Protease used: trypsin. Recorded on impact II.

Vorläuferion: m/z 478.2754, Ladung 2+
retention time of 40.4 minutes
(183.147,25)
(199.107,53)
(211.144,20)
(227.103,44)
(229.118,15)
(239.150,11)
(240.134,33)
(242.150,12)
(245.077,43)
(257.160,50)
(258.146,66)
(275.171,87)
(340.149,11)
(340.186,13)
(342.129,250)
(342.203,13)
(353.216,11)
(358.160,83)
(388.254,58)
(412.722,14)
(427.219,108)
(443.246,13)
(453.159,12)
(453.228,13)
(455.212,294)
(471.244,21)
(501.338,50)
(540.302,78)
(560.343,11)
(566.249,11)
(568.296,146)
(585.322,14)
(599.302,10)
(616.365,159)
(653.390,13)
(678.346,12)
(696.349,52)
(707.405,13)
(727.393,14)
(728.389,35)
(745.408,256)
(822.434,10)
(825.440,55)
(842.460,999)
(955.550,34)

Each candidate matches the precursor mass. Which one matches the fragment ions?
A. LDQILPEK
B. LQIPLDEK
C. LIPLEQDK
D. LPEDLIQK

Choice D, LPEDLIQK. Number of matched b and y ions: 2 for A, 2 for B, 1 for C and 10 for D.

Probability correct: 0.99
Peak labels:
mz,ion
842.460,y7
455.212,b4
745.408,y6
342.129,PED internal
616.365,y5
568.296,b5
427.219,a4
275.171,y2
358.160,EDL internal
540.302,a5
258.146,y2-NH3
388.254,y3
825.440,y7-NH3
199.107,PE-CO internal
257.160,y2-H2O
501.338,y4
227.103,PE internal
245.077,ED internal
183.147,a2
471.244,EDLI internal
211.144,b2
229.118,DL internal
727.393,y6-H2O
342.203,DLI internal
340.186,b3
242.150,IQ internal
340.149,EDL-H2O internal